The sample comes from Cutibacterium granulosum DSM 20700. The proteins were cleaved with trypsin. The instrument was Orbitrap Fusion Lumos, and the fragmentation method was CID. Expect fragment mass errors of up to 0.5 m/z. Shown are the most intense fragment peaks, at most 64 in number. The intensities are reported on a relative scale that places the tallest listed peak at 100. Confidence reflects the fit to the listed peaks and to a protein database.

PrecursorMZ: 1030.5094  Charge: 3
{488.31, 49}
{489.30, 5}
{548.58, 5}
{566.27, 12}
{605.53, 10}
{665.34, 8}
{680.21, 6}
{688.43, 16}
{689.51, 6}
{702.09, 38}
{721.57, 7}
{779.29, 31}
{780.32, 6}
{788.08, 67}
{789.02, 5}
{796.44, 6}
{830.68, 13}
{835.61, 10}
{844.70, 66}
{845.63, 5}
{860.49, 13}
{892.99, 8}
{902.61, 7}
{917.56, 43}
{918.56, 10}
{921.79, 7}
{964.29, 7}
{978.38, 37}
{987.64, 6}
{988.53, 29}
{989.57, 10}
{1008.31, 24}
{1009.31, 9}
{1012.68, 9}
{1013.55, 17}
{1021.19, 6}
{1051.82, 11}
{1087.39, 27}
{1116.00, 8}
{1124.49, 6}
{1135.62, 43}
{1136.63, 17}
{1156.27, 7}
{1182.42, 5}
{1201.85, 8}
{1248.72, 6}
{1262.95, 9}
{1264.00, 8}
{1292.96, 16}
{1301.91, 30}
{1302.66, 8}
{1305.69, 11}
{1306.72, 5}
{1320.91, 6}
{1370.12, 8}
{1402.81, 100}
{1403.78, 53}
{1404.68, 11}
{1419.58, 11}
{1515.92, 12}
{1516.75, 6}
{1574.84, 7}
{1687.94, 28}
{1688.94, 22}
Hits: {"HDVVDVNPHTLMTDIPGIFAGGDTVPSER": 0.99}
Mods: none; Elemental formula: C134H209N37O45S; Intensity explained: 81%; Bond coverage: 15 of 28; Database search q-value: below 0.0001; Residues whose order the peaks leave open: H1-D2, V3-D5, P8-H9, T10-D14, G22-D23, T24-V25, P26-R29
Fragment ions: 1402.81 y14 | 788.08 b14++ | 844.70 b15++ | 1403.78 y14 M+1 | 488.31 y4 | 1135.62 y11 | 917.56 y9 | 702.09 y14++ | 978.38 b18++ | 1301.91 b25++ | 988.53 y10 | 1687.94 b15 | 1087.39 b20++ | 1688.94 b15 M+1 | 1013.55 b9 | 1136.63 y11 M+1 | 688.43 y6 | 1292.96 b25-H2O++ | 860.49 y8 | 566.27 b5 | 1515.92 y15 | 1051.82 b19++ | 1419.58 y27++ | 1305.69 y13 | 605.53 b11-H2O++ | 989.57 y10 M+1 | 918.56 y9 M+1 | 835.61 b15-H2O++ | 1262.95 y24++ | 892.99 b16++ | 665.34 b6 | 1201.85 b23++ | 921.79 b17++ | 1156.27 y22++ | 1574.84 b14 | 689.51 y6 M+1 | 1248.72 y12 | 1516.75 y15 M+1 | 489.30 y4 M+1 | 1306.72 y13 M+1